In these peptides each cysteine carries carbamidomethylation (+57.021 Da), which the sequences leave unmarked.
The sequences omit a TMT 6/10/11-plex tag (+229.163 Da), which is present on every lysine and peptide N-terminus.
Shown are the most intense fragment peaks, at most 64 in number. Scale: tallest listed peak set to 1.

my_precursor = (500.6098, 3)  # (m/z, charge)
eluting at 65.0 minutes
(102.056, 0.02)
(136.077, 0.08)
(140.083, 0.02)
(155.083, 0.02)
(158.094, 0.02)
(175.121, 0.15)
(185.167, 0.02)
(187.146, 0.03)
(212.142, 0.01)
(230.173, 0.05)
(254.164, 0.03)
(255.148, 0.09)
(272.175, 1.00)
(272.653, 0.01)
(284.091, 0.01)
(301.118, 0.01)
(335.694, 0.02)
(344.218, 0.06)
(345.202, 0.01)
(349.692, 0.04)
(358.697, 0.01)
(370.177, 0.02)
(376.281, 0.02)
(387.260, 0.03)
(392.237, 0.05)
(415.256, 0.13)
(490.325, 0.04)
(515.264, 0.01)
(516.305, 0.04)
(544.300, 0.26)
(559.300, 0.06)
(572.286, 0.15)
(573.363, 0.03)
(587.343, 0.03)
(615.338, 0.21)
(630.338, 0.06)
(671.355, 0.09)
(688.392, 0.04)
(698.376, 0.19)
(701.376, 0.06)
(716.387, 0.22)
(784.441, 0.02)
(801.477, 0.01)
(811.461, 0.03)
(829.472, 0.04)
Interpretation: NAEATLVGQDPR 0.99
Explained intensity: 83%
Neutral mass: 1498.808 Da
Order not fixed by the main ion series: Q9-D10
Peaks accounted for:
y1+ +R 175.121
y2+ +P 272.175
y4+ +QD 515.264
y5+ +G 572.286
y6+ +V 671.355
y7+ +L 784.441
b1+ +N 344.218
b2+ +A 415.256
b3+ +E 544.300
b4+ +A 615.338
b5+ +T 716.387
b6+ +L 829.472
y1-NH3+ 158.094
y2-H2O+ 254.164
y2-NH3+ 255.148
y3-NH3+ 370.177
b5-H2O+ 698.376
b6-H2O+ 811.461
a2+ 387.260
a3+ 516.305
a4+ 587.343
a5+ 688.392
a6+ 801.477
GQD internal 301.118
imm(E) 102.056
cleaved tag 230.173

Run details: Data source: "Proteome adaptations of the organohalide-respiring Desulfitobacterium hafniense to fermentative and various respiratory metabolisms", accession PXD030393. Taxon: Desulfitobacterium hafniense DCB-2. Recorded for this sample: strain: DCB-2; material: cells; extract: OFF-Gel peptide fraction; fraction: 01. Enzyme used for proteolysis: trypsin. Acquisition details: instrument Orbitrap Fusion Lumos, fragmentation HCD.